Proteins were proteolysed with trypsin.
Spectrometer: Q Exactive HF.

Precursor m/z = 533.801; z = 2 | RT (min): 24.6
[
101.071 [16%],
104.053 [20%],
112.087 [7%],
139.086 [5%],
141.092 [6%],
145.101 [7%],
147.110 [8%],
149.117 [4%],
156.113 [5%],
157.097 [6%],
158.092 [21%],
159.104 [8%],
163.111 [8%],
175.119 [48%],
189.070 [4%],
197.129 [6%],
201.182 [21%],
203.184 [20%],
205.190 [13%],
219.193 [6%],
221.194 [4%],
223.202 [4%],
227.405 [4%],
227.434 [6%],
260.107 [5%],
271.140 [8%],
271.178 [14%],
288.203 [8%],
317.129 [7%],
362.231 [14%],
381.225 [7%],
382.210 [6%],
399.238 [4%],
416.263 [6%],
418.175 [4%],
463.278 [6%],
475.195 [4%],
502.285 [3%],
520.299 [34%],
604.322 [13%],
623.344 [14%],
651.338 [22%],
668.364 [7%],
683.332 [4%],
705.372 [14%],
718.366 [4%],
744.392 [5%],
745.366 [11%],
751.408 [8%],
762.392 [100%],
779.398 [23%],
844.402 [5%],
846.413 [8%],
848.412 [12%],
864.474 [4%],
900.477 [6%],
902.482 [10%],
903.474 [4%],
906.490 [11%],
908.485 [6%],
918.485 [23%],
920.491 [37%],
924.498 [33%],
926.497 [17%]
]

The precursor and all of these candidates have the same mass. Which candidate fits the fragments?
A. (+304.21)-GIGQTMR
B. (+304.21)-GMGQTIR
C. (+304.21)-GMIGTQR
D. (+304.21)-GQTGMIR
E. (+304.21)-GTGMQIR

Choose E, (+304.21)-GTGMQIR. The number of matched b and y ions is 3 for A, 5 for B, 3 for C, 5 for D and 10 for E.

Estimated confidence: 99%
Annotation: 101.071: imm(Q), 104.053: imm(M), 112.087: imm(R-NH3), 158.092: y1-NH3, 175.119: y1, 271.178: y2-NH3, 288.203: y2, 317.129: internal GMQ, 362.231: b1, 399.238: y3-NH3, 416.263: y3, 418.175: internal TGMQ, 463.278: b2, 502.285: b3-H2O, 520.299: b3, 604.322: y5, 623.344: a4, 651.338: b4, 705.372: y6, 751.408: a5, 779.398: b5